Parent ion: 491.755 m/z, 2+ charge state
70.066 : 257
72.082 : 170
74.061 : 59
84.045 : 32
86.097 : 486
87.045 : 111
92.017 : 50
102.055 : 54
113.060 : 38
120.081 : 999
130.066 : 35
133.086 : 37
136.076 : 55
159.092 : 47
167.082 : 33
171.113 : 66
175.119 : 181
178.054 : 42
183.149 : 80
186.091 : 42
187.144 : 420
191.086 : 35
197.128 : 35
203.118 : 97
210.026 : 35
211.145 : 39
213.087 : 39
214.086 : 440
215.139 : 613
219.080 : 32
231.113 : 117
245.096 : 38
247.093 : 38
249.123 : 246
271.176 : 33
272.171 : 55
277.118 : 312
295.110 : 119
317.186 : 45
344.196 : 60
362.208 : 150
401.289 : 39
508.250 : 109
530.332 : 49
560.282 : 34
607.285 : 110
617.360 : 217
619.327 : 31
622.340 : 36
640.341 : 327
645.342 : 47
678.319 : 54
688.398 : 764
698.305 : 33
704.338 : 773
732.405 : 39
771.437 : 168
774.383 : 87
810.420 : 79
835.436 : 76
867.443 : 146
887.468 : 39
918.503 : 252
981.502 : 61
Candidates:
1) FM[+15.9949]ASEIIR (99%)
Chemical formula: C43H71N11O13S
Monoisotopic mass: 981.4954 Da
Share of listed intensity explained: 35%
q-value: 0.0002
Annotation:
mz,ion
84.05,immonium E-H2O
86.10,immonium L/I
102.06,immonium E
120.08,immonium F
175.12,y1+
231.11,b2-CH4SO+
271.18,y2-NH3+
295.11,b2+
401.29,y3+
530.33,y4+
617.36,y5+
688.40,y6+
771.44,y7-CH4SO+
835.44,y7+

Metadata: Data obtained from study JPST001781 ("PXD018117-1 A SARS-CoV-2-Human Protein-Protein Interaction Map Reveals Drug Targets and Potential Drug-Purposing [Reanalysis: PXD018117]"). Affinity-purification mass spectrometry was used to map physical interactions between 26 SARS-CoV-2 proteins, used as baits, and human host proteins in cultured human cells, to find druggable host factors. Proteins were cut into peptides with trypsin. For these measurements the instrument was Q Exactive Plus.